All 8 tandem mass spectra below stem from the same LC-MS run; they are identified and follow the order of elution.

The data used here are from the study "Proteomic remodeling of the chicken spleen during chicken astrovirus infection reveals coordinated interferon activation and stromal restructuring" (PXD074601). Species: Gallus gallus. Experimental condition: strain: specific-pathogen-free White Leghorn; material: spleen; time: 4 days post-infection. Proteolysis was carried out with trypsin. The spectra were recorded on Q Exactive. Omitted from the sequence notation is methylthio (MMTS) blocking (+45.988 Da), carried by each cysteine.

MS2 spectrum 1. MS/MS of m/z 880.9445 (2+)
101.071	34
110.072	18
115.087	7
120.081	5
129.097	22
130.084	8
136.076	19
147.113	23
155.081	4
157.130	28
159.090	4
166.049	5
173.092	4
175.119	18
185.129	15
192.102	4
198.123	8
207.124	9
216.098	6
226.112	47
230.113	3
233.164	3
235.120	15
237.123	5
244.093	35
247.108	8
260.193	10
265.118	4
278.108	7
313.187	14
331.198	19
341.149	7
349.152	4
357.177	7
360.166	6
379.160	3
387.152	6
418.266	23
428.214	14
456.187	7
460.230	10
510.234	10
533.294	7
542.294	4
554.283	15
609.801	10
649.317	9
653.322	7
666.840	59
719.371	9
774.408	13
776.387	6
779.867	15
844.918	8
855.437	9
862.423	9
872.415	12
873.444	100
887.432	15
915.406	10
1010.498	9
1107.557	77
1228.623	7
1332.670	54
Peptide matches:
1. ALQDPQPHPGWDGTLK with an M+1 precursor	high, 99%
Peak labels:
- imm Q, 101.07
- imm H, 110.07
- y1-NH3+, 130.08
- y1+, 147.11
- internal PG, 155.08
- imm W, 159.09
- b2+, 185.13
- internal PH-CO, 207.12
- internal QD-CO, 216.10
- internal PH, 235.12
- internal QD, 244.09
- y2+, 260.19
- b3+, 313.19
- internal LQD, 357.18
- y4+, 418.27
- b4+, 428.21
- internal PGWD, 456.19
- internal PQPH, 460.23
- y5+, 533.29
- y10++, 554.28
- y11-NH3++, 609.80
- b6+, 653.32
- y12++, 666.84
- y6+, 719.37
- y7+, 776.39
- y14-NH3++, 779.87
- y15++, 844.92
- y8-H2O+, 855.44
- y8+, 873.44
- b8+, 887.43
- y9+, 1010.50
- y10+, 1107.56
- y12+, 1332.67

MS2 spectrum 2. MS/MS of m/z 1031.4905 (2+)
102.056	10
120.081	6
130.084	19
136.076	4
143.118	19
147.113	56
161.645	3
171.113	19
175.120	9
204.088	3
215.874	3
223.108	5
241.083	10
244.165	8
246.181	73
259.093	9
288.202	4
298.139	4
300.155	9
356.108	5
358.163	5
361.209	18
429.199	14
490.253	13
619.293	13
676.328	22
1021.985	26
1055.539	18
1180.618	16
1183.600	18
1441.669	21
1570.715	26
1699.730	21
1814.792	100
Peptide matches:
1. AVEEVIREEQEEEEDVK with an M+2 precursor	high, 99%
Peak labels:
- imm E, 102.06
- y1-NH3+, 130.08
- a2+, 143.12
- y1+, 147.11
- b2+, 171.11
- internal EE-H2O, 241.08
- y2+, 246.18
- internal EE, 259.09
- b3+, 300.16
- internal VEE, 358.16
- y3+, 361.21
- b4+, 429.20
- y4+, 490.25
- y5+, 619.29
- prec-NH3++, 1021.99
- b9+, 1055.54
- b10+, 1183.60
- b12+, 1441.67
- b13+, 1570.72
- b15+, 1814.79

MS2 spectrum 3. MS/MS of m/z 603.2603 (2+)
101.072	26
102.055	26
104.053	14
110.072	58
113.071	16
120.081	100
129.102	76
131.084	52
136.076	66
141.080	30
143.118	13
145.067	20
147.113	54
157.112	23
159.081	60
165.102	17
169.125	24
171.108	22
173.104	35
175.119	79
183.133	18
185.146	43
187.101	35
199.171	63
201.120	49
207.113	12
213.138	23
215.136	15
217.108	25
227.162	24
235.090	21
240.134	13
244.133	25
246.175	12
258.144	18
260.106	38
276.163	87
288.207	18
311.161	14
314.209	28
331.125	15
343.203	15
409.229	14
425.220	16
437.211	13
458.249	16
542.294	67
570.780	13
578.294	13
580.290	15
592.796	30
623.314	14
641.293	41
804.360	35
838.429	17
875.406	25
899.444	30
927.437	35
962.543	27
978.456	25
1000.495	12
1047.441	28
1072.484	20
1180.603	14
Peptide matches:
1. ASGDAYSEFMK	fairly high, 95%
Peak labels:
- imm E, 102.06
- imm M, 104.05
- imm F, 120.08
- y1-H2O+, 129.10
- a2+, 131.08
- imm Y, 136.08
- y1+, 147.11
- b4+, 331.13
- y3+, 425.22
- y5+, 641.29
- y6+, 804.36
- y7+, 875.41
- y9+, 1047.44

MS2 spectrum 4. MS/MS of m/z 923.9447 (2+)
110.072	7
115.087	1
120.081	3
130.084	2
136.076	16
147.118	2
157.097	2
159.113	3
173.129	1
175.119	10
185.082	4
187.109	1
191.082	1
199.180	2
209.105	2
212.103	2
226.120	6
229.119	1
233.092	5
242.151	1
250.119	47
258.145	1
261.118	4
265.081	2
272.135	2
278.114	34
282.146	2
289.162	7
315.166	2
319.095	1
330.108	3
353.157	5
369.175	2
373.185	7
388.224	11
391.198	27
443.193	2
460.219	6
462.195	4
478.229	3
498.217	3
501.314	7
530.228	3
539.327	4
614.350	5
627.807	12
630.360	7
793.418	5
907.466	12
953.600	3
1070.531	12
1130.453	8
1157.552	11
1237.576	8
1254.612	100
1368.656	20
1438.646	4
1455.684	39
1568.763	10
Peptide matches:
1. NYLSNPSYNYEIVNR with an M+1 precursor	high, 99%
Peak labels:
- imm Y, 136.08
- y1+, 175.12
- internal NP, 212.10
- a2+, 250.12
- y2-NH3+, 272.14
- b2+, 278.11
- y2+, 289.16
- internal LSN, 315.17
- b3-H2O+, 373.19
- y3+, 388.22
- b3+, 391.20
- b4-H2O+, 460.22
- internal NPSY, 462.20
- b4+, 478.23
- y4+, 501.31
- y10++, 627.81
- y5+, 630.36
- y6+, 793.42
- y7+, 907.47
- y8+, 1070.53
- y9+, 1157.55
- y10-NH3+, 1237.58
- y10+, 1254.61
- y11+, 1368.66
- y12-NH3+, 1438.65
- y12+, 1455.68
- y13+, 1568.76

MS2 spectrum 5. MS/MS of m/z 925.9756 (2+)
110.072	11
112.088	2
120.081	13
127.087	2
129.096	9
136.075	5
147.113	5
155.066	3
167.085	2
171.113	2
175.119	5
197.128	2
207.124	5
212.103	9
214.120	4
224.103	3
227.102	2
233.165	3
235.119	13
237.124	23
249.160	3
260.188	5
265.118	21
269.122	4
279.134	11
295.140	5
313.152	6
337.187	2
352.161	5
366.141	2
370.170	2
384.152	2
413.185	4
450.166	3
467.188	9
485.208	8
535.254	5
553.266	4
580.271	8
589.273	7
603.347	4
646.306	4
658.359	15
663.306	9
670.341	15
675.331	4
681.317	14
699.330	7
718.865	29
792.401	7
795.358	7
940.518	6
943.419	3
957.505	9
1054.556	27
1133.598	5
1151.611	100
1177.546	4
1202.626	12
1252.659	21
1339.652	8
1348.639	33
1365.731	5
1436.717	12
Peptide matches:
1. DGPNTLTPPPTTPEWVK with an M+1 precursor	high, 99%
Peak labels:
- y1+, 147.11
- internal PNT-H2O, 295.14
- internal PNT, 313.15
- b4-H2O+, 366.14
- internal GPNT, 370.17
- b4+, 384.15
- internal PEW, 413.19
- b5-H2O+, 467.19
- b6-H2O+, 580.27
- y5+, 658.36
- b7-H2O+, 681.32
- b7+, 699.33
- y8+, 957.51
- y9+, 1054.56
- y10-H2O+, 1133.60
- y10+, 1151.61
- y11+, 1252.66
- y12+, 1365.73

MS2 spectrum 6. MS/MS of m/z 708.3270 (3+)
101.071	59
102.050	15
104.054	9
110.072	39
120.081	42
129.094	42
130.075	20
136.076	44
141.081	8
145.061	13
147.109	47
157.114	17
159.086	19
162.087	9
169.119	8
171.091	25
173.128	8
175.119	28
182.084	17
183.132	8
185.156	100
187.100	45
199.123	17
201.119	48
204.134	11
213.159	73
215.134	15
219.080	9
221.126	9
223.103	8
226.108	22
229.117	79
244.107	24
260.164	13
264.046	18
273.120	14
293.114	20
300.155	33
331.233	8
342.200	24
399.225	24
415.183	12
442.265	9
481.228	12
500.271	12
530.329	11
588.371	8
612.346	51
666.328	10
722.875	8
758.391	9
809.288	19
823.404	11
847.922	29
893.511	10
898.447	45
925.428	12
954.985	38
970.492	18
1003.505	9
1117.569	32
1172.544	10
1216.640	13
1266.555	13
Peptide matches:
1. SGQCGGAALDVFTQEPPKDR with an M+1 precursor	high, 99%
Peak labels:
- imm Q, 101.07
- imm F, 120.08
- b2+, 145.06
- y1+, 175.12
- b3+, 273.12
- y5+, 612.35
- y11++, 666.33
- y12++, 722.88
- y13++, 758.39
- y17++, 925.43
- y8+, 970.49
- y9+, 1117.57
- y10+, 1216.64

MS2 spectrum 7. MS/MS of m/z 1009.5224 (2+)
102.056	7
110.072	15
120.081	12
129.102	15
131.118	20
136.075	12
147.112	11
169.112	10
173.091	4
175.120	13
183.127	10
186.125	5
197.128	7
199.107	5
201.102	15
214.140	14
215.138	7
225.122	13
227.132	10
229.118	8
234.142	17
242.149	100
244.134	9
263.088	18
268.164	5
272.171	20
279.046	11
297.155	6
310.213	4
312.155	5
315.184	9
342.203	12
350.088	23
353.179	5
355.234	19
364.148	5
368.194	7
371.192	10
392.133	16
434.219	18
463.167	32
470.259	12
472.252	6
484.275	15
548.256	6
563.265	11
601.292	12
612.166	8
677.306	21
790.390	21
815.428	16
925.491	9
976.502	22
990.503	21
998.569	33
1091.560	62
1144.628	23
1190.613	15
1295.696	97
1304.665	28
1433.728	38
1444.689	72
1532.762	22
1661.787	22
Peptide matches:
1. LQIEVENVTSLLNEAESK with an M+2 precursor	fairly high, 90%
Peak labels:
- imm E, 102.06
- y1-H2O+, 129.10
- y1+, 147.11
- b2-NH3+, 225.12
- y2+, 234.14
- b2+, 242.15
- internal IEV, 342.20
- internal QIE-H2O, 353.18
- b3+, 355.23
- internal QIE, 371.19
- y4+, 434.22
- internal QIEV, 470.26
- b4+, 484.28
- y5+, 563.27
- y6+, 677.31
- y7+, 790.39
- b8+, 925.49
- y9+, 990.50
- y10+, 1091.56
- y11+, 1190.61
- y12+, 1304.67
- y13+, 1433.73
- y14+, 1532.76

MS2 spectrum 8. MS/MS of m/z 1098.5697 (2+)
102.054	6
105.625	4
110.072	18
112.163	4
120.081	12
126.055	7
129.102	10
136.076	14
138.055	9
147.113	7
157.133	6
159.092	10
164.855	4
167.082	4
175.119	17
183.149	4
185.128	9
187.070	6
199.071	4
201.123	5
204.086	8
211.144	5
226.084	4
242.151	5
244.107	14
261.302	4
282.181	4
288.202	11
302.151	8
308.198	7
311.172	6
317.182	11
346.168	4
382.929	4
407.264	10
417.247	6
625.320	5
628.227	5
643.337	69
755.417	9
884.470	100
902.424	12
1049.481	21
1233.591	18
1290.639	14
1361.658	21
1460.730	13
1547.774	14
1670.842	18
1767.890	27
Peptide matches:
1. LADQPPLVQAIFSGDPEEIR with an M+1 precursor	high, 98%
Peak labels:
- imm E, 102.05
- imm F, 120.08
- a2+, 157.13
- y1+, 175.12
- internal PL-CO, 183.15
- b2+, 185.13
- internal AD, 187.07
- internal PL, 211.14
- y2+, 288.20
- internal PPL, 308.20
- internal PPLV, 407.26
- y3+, 417.25
- y5-H2O+, 625.32
- y5+, 643.34
- y16++, 884.47
- y8+, 902.42
- y9+, 1049.48
- y11+, 1233.59
- y12+, 1361.66
- y13+, 1460.73
- y15+, 1670.84